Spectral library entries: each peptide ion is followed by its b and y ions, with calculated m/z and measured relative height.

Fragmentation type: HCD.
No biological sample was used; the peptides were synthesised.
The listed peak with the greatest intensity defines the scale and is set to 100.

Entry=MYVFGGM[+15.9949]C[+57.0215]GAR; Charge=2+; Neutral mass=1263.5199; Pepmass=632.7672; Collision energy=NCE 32
175.119 / 5 (y1)
246.156 / 1 (y2)
295.111 / 100 (b2)
303.178 / 3 (y3)
305.625 / 1 (y5 2+)
334.136 / 1 (y6 2+)
362.647 / 1 (y7 2+)
394.180 / 25 (b3)
436.181 / 16 (y8 2+)
463.208 / 6 (y4)
485.715 / 3 (y9 2+)
541.248 / 1 (b4)
567.247 / 1 (y10 2+)
610.244 / 2 (y5)
667.265 / 12 (y6)
724.286 / 66 (y7)
871.355 / 82 (y8)
970.423 / 35 (y9)
1133.487 / 5 (y10)

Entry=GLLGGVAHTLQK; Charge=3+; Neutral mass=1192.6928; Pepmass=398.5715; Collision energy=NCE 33
147.113 / 58 (y1)
171.113 / 100 (b2)
275.171 / 26 (y2)
284.197 / 4 (b3)
313.685 / 29 (y5 2+)
349.203 / 39 (y6 2+)
388.255 / 30 (y3)
398.240 / 3 (b5)
398.737 / 13 (y7 2+)
427.248 / 24 (y8 2+)
455.759 / 82 (y9 2+)
489.303 / 61 (y4)
512.301 / 11 (y10 2+)
626.362 / 59 (y5)
697.399 / 68 (y6)
705.404 / 1 (b8)
796.468 / 5 (y7)
853.489 / 12 (y8)
910.510 / 34 (y9)

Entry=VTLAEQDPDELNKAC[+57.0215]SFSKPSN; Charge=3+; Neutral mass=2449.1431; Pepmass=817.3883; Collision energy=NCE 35
133.061 / 5 (y1)
201.123 / 36 (b2)
220.093 / 24 (y2)
314.207 / 6 (b3)
317.146 / 100 (y3)
385.245 / 8 (b4)
445.241 / 15 (y4)
532.273 / 9 (y5)
563.271 / 2 (y10 2+)
642.346 / 1 (b6)
676.835 / 2 (y12 2+)
679.341 / 5 (y6)
741.356 / 2 (y13 2+)
766.373 / 6 (y7)
847.396 / 14 (y15 2+)
904.910 / 1 (y16 2+)
926.404 / 7 (y8)
997.441 / 9 (y9)
1125.521 / 3 (y20 2+)
1125.536 / 3 (y10)
1239.579 / 5 (y11)
1352.663 / 3 (y12)
1481.705 / 2 (y13)
1693.785 / 3 (y15)

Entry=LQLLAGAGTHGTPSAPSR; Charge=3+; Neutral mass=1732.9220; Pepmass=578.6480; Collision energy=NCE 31
175.119 / 14 (y1)
242.150 / 88 (b2)
355.234 / 31 (b3)
359.204 / 10 (y3)
430.241 / 3 (y4)
455.230 / 12 (y9 2+)
517.273 / 3 (y5)
534.265 / 11 (y11 2+)
569.784 / 15 (y12 2+)
598.294 / 46 (y13 2+)
614.326 / 34 (y6)
633.813 / 78 (y14 2+)
690.355 / 69 (y15 2+)
715.373 / 9 (y7)
746.897 / 100 (y16 2+)
772.395 / 26 (y8)
810.926 / 9 (y17 2+)
909.454 / 15 (y9)
1010.501 / 4 (y10)
1067.523 / 4 (y11)
1195.581 / 5 (y13)

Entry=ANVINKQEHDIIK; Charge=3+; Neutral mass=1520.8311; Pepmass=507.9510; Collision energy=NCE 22
147.113 / 11 (y1)
186.087 / 47 (b2)
260.197 / 2 (y2)
285.156 / 20 (b3)
313.187 / 3 (y5 2+)
373.281 / 4 (y3)
377.708 / 1 (y6 2+)
398.240 / 3 (b4)
441.738 / 2 (y7 2+)
449.243 / 2 (b8 2+)
505.785 / 4 (y8 2+)
517.773 / 2 (b9 2+)
562.807 / 28 (y9 2+)
575.286 / 10 (b10 2+)
619.349 / 100 (y10 2+)
625.367 / 5 (y5)
631.828 / 13 (b11 2+)
640.378 / 1 (b6)
668.883 / 94 (y11 2+)
688.370 / 20 (b12 2+)
725.904 / 17 (y12 2+)
754.409 / 2 (y6)
882.468 / 1 (y7)
897.479 / 1 (b8)

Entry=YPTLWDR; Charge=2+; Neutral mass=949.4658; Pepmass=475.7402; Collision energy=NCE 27
175.119 / 7 (y1)
261.123 / 12 (b2)
290.146 / 2 (y2)
295.158 / 1 (y4 2+)
345.682 / 1 (y5 2+)
362.171 / 4 (b3)
394.208 / 100 (y6 2+)
475.255 / 2 (b4)
476.225 / 36 (y3)
589.309 / 18 (y4)
661.334 / 1 (b5)
690.357 / 44 (y5)
776.361 / 1 (b6)
787.410 / 21 (y6)